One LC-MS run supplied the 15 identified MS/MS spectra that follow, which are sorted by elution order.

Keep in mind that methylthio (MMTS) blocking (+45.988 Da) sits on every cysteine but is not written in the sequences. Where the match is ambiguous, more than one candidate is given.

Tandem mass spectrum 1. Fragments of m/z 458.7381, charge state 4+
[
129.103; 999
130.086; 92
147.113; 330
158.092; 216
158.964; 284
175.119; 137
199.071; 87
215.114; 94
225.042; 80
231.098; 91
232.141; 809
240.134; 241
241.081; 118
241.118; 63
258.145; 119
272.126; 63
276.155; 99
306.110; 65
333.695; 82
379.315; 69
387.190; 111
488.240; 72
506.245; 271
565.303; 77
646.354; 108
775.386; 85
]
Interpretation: KEEKPVQTEEKTEEK - fairly confident, 90%
Mods: none; Error: +1.2 ppm; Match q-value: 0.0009
Peak assignments: 129.10: y1-H2O, 130.09: y1-NH3, 147.11: y1, 240.13: b2-H2O, 241.12: b2-NH3, 258.15: b2, 276.16: y2, 387.19: b3, 488.24: y4-H2O, 506.25: y4

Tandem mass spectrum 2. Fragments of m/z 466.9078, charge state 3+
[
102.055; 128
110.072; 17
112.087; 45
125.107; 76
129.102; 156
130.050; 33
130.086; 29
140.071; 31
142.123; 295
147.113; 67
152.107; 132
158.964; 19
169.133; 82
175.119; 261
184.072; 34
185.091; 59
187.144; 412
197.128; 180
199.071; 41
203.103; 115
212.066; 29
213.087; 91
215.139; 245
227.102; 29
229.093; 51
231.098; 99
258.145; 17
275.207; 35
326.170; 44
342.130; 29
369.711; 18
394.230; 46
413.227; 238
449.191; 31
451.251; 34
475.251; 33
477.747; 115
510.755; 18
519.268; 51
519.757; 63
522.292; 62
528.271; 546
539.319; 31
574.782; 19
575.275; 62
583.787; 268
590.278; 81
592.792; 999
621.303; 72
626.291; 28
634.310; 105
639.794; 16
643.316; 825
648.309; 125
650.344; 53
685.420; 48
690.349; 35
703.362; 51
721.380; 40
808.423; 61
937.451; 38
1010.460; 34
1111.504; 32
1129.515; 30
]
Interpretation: LTETESAQAHRR - confident, 99%
Mods: none; Error: +0.3 ppm; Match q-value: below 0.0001
Peak assignments: 102.06: imm(E), 110.07: imm(H), 112.09: imm(R-NH3), 175.12: y1, 187.14: a2, 197.13: b2-H2O, 203.10: internal-TE-CO, 213.09: internal-TE-H2O, 215.14: b2, 231.10: internal-TE, 326.17: b3-H2O, 369.71: y6²⁺, 413.23: y7²⁺, 451.25: y3-NH3, 477.75: y8²⁺, 519.27: y9-H2O²⁺, 519.76: y9-NH3²⁺, 522.29: y4-NH3, 528.27: y9²⁺, 539.32: y4, 583.79: y10-H2O²⁺, 592.79: y10²⁺, 634.31: y11-H2O²⁺, 643.32: y11²⁺, 650.34: y5-NH3, 721.38: y6-NH3, 808.42: y7-NH3

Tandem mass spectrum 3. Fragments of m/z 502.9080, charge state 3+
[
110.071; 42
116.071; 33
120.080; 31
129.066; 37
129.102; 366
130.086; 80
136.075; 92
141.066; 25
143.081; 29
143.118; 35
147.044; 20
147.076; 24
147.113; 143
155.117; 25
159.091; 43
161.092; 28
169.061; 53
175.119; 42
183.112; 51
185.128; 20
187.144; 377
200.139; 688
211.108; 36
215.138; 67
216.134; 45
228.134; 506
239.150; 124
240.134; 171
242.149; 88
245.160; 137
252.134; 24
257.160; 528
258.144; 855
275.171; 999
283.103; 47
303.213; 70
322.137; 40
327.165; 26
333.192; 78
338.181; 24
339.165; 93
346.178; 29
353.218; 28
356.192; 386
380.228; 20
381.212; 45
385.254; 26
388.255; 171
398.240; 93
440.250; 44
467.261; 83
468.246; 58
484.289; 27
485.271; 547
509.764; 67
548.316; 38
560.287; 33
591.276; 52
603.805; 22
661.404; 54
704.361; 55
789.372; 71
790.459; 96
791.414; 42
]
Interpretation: EGNSTGEKIEEWK - fairly confident, 90%
Mods: none; Error: +1.6 ppm; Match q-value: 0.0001
Peak assignments: 129.10: y1-H2O, 130.09: y1-NH3, 147.11: y1, 159.09: imm(W), 169.06: b2-H2O, 283.10: b3-H2O, 333.19: y2, 509.76: y8²⁺, 560.29: y9²⁺, 591.28: y4, 603.81: y10²⁺, 704.36: y5

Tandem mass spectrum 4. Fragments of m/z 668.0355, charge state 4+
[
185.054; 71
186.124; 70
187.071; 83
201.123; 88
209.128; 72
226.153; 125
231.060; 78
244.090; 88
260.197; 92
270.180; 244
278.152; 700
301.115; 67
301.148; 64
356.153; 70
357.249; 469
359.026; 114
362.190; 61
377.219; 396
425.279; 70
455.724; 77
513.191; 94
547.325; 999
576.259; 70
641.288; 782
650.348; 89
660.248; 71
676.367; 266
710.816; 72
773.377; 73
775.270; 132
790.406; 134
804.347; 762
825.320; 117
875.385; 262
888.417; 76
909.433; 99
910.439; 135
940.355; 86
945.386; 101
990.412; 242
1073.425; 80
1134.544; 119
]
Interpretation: KPNEGDYADGKDEDDDDNEGLVMK - fairly confident, 90%
Mods: none; Error: +1.7 ppm; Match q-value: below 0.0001
Peak assignments: 186.12: internal-GK, 187.07: internal-EG, 209.13: b2-NH3, 226.15: b2, 231.06: internal-DD, 244.09: internal-NE, 270.18: internal-GLV, 278.15: y2, 301.12: internal-NEG, 301.15: internal-DGK, 377.22: y3, 513.19: internal-PNEGD, 547.33: y5, 641.29: b6, 676.37: y6, 773.38: y7-NH3, 790.41: y7, 804.35: b7, 825.32: b15²⁺, 875.39: b8, 888.42: y8-NH3, 940.36: b17²⁺, 990.41: b9

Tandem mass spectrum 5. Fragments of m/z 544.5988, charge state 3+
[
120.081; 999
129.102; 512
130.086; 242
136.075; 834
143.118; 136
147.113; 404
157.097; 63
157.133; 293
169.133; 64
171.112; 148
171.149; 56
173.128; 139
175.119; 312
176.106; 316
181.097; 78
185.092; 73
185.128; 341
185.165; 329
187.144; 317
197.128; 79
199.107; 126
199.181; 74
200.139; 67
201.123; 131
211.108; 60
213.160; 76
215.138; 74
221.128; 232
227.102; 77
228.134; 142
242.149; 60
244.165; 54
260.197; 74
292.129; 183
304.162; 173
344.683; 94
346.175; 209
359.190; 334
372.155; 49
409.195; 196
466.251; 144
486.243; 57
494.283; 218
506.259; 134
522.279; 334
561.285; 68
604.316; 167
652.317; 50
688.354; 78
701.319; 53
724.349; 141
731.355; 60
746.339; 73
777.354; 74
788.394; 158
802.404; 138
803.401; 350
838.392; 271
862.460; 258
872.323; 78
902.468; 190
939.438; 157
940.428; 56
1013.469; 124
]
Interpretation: DRHLPSYQEFPDK - confident, 99%
Mods: none; Error: +0.4 ppm; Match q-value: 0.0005
Peak assignments: 120.08: imm(F), 129.10: y1-H2O, 130.09: y1-NH3, 136.08: imm(Y), 147.11: y1, 344.68: b6-H2O²⁺, 359.19: y3, 409.20: b3, 494.28: a4, 506.26: y4, 522.28: b4, 688.35: b6-H2O, 746.34: y6-NH3, 1013.47: y8

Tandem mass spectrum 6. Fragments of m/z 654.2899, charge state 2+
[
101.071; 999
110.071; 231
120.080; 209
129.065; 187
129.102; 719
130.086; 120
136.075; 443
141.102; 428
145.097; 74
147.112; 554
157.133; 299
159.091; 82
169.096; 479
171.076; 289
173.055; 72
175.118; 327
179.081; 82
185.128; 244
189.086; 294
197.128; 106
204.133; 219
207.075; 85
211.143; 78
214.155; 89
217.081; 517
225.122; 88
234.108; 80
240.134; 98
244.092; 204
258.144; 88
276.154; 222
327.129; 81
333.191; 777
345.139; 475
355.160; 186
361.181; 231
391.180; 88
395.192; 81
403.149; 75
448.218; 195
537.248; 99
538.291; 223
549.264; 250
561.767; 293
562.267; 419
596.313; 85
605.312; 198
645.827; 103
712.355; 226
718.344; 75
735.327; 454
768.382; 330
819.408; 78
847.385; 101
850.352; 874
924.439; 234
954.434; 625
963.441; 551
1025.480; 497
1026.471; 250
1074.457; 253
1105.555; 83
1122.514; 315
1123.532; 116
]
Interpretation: TDQLDGETDWK - confident, 99%
Mods: none; Error: -1.9 ppm; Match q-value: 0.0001
Peak assignments: 101.07: imm(Q), 129.10: y1-H2O, 130.09: y1-NH3, 147.11: y1, 159.09: imm(W), 189.09: a2, 217.08: b2, 327.13: b3-H2O, 333.19: y2, 345.14: b3, 448.22: y3, 537.25: y9-H2O²⁺, 549.26: y4, 735.33: y6, 850.35: y7, 963.44: y8

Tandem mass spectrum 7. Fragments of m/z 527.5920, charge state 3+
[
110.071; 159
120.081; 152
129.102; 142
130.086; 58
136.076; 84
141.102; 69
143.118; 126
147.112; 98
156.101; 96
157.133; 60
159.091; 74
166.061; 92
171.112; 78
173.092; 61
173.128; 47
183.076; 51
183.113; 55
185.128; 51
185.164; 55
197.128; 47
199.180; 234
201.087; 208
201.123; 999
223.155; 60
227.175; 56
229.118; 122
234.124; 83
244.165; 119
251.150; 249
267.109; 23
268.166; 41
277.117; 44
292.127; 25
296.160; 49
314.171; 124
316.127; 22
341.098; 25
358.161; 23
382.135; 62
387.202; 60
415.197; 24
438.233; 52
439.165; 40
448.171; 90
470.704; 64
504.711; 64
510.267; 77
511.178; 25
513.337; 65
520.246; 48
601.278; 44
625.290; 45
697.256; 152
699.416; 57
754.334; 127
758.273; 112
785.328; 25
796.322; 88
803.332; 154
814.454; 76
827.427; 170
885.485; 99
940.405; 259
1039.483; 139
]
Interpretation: DIEAIVWEDHEPK - confident, 99%
Mods: none; Error: +1.5 ppm; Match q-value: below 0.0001
Peak assignments: 110.07: imm(H), 129.10: y1-H2O, 130.09: y1-NH3, 147.11: y1, 157.13: internal-AI-CO, 159.09: imm(W), 173.09: internal-EA-CO, 183.08: internal-EA-H2O, 185.13: internal-AI, 201.09: internal-EA, 201.12: a2, 229.12: b2, 244.17: y2, 267.11: internal-HE, 296.16: internal-IEA-H2O, 314.17: internal-IEA, 316.13: internal-WE, 358.16: b3, 382.14: internal-EDH, 415.20: internal-VWE, 470.70: y7²⁺, 510.27: y4, 511.18: internal-EDHE, 520.25: y8²⁺, 625.29: y5, 754.33: y6, 827.43: b7, 940.41: y7, 1039.48: y8

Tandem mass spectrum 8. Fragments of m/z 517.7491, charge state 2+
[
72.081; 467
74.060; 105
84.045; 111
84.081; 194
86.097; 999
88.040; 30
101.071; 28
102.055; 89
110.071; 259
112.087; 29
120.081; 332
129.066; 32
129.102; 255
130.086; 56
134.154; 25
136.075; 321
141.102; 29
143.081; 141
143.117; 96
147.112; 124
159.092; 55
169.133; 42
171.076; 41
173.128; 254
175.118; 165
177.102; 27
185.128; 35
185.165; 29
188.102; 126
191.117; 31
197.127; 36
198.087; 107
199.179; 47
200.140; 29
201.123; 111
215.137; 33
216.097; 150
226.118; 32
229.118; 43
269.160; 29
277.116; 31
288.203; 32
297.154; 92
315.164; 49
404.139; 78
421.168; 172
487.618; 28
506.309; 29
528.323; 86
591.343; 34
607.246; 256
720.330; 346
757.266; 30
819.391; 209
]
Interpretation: NTVLWPCR - confident, 99%
Mods: only the fixed ones; Error: -0.1 ppm; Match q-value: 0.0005
Peak assignments: 72.08: imm(V), 74.06: imm(T), 86.10: imm(L/I), 112.09: imm(R-NH3), 159.09: imm(W), 173.13: internal-TV-CO, 175.12: y1, 188.10: a2, 198.09: b2-H2O, 201.12: internal-TV, 216.10: b2, 297.15: b3-H2O, 315.16: b3, 404.14: y3-NH3, 421.17: y3, 607.25: y4, 720.33: y5, 819.39: y6

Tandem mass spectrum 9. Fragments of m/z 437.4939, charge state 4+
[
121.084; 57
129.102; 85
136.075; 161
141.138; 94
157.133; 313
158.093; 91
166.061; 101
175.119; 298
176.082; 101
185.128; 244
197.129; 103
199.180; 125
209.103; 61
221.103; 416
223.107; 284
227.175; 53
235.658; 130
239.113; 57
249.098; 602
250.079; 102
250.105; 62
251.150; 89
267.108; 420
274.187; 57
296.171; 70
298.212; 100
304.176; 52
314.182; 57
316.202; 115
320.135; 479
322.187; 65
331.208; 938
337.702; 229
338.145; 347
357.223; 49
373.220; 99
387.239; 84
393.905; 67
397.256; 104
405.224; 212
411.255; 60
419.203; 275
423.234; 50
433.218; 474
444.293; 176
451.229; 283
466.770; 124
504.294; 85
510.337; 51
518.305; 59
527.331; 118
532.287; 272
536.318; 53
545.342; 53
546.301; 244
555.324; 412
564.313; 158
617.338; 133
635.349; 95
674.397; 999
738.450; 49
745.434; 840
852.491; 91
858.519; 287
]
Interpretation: FRDIISYNDIIHLK - fairly confident, 90%
Mods: none; Error: +0.0 ppm; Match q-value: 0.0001
Peak assignments: 129.10: y1-H2O, 136.08: imm(Y), 304.18: b2, 314.18: b5-H2O²⁺, 397.26: y3, 419.20: b3, 504.29: a4, 510.34: y4, 532.29: b4, 738.45: y6, 852.49: y7

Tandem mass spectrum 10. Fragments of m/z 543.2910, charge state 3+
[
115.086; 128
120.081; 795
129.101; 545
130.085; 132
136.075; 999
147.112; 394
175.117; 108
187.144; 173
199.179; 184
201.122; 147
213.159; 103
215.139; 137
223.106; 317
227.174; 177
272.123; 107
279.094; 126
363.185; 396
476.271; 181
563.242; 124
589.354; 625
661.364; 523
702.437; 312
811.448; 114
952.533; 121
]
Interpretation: AAEYGAISYLLLTDK - confident, 99%
Mods: none; Error: +0.4 ppm; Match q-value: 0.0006
Peak assignments: 115.09: a2, 129.10: y1-H2O, 130.09: y1-NH3, 136.08: imm(Y), 147.11: y1, 187.14: internal-LT-CO, 199.18: internal-LL-CO, 201.12: internal-IS, 215.14: internal-LT, 227.17: internal-LL, 272.12: b3, 363.19: y3, 476.27: y4, 563.24: b6, 589.35: y5, 702.44: y6, 952.53: y8

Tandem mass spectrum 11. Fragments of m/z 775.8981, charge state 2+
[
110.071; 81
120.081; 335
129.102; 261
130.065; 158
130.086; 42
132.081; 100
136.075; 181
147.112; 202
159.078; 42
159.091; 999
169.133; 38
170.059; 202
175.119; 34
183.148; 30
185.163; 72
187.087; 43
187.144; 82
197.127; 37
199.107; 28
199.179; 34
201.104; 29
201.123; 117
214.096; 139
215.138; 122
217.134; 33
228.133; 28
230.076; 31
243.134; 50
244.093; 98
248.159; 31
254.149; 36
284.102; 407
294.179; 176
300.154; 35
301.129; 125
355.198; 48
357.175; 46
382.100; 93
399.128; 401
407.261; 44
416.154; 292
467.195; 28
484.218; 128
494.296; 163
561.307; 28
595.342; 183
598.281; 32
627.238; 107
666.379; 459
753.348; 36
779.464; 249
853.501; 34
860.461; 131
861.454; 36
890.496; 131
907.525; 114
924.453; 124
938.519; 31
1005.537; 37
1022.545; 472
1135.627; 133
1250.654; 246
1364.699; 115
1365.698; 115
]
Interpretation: WNDIDQIATSLFK - confident, 99%
Mods: none; Error: +2.6 ppm; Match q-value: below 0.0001
Peak assignments: 120.08: imm(F), 129.10: y1-H2O, 130.09: y1-NH3, 147.11: y1, 159.09: imm(W), 201.12: internal-SL, 230.08: internal-ND, 244.09: internal-DQ, 284.10: b2-NH3, 294.18: y2, 301.13: b2, 357.18: internal-IDQ, 399.13: b3-NH3, 407.26: y3, 416.15: b3, 494.30: y4, 595.34: y5, 627.24: b5-NH3, 666.38: y6, 779.46: y7, 890.50: y8-NH3, 907.53: y8, 1022.55: y9, 1135.63: y10, 1250.65: y11, 1364.70: y12, 1365.70: y12 13C

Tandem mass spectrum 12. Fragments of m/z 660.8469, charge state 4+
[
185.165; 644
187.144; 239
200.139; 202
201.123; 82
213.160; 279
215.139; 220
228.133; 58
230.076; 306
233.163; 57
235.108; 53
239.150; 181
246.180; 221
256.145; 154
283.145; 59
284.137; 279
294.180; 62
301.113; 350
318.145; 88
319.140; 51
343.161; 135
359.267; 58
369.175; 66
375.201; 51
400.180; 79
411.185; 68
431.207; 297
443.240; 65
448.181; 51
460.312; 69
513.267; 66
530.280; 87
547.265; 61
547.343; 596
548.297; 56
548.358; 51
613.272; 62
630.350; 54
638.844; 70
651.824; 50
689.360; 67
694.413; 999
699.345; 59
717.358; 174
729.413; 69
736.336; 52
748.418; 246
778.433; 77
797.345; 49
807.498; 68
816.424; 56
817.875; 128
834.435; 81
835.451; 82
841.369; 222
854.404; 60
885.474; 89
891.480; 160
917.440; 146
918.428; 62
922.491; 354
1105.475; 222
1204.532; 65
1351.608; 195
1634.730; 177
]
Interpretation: AKPWFVYTPMHGVGFDIFSTIVK - fairly confident, 90%
Mods: none; Error: -1.0 ppm; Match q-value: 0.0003
Peak assignments: 200.14: b2, 246.18: y2, 359.27: y3, 431.21: internal-PWF, 460.31: y4, 547.34: y5, 694.41: y6, 699.35: b12-H2O²⁺, 729.41: b6, 807.50: y7, 917.44: b16²⁺

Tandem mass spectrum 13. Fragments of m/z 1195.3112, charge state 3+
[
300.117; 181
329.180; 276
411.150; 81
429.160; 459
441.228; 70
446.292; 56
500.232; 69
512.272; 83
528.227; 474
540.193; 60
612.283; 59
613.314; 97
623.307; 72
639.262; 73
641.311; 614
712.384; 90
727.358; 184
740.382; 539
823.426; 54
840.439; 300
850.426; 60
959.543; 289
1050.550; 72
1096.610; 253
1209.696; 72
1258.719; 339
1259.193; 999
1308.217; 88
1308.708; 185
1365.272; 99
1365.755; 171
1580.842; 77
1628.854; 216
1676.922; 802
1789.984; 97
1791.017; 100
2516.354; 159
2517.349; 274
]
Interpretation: SIQPSDEVLVPITEASQLPQELIHGTNLQSVIK - fairly confident, 90%
Mods: none; Error: -0.8 ppm; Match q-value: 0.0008
Peak assignments: 300.12: internal-PSD, 329.18: b3, 429.16: internal-PSDE, 441.23: internal-PITE, 446.29: y4, 528.23: internal-PSDEV, 641.31: internal-PSDEVL, 959.54: y9, 1050.55: b10-H2O, 1096.61: y10, 1209.70: y11, 1308.22: y24²⁺, 1308.71: y24²⁺ 13C, 1676.92: y15, 1789.98: y16, 2516.35: y23, 2517.35: y23 13C

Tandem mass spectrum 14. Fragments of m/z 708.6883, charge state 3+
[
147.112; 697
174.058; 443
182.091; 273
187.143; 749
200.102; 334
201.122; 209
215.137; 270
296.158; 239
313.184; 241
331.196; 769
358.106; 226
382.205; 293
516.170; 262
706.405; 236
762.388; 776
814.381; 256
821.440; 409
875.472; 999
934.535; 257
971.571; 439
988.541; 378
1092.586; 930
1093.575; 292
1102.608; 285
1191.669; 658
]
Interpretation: (+42.01)-MDSTGASQIVSALDVIYSPK - fairly confident, 90%
Mods: acetylation on the N-terminus; Error: -1.2 ppm; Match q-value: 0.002
Peak assignments: 147.11: y1, 174.06: b1, 313.18: y3-H2O, 331.20: y3, 358.11: b3-H2O, 516.17: b5-H2O, 706.41: y6, 821.44: y7, 934.54: y8, 988.54: y9-NH3, 1092.59: y10, 1191.67: y11

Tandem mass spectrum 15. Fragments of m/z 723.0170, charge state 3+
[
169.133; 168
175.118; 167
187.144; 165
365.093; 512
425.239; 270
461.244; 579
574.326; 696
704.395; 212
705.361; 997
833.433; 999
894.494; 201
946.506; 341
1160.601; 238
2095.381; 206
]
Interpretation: SCQMTTPVIDVIQMLTQGR - fairly confident, 90%
Mods: only the fixed ones; Error: -0.6 ppm; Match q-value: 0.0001
Peak assignments: 175.12: y1, 365.09: b3, 425.24: internal-PVID, 461.24: y4, 574.33: y5, 705.36: y6, 833.43: y7, 946.51: y8, 1160.60: y10

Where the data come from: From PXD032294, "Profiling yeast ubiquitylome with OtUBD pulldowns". organism=Saccharomyces cerevisiae. The sample: material: whole cell lysate, affinity pulldown eluate; medium: YPD; time: mid-exponential phase. Proteolytic enzyme: trypsin. The instrument was Q Exactive.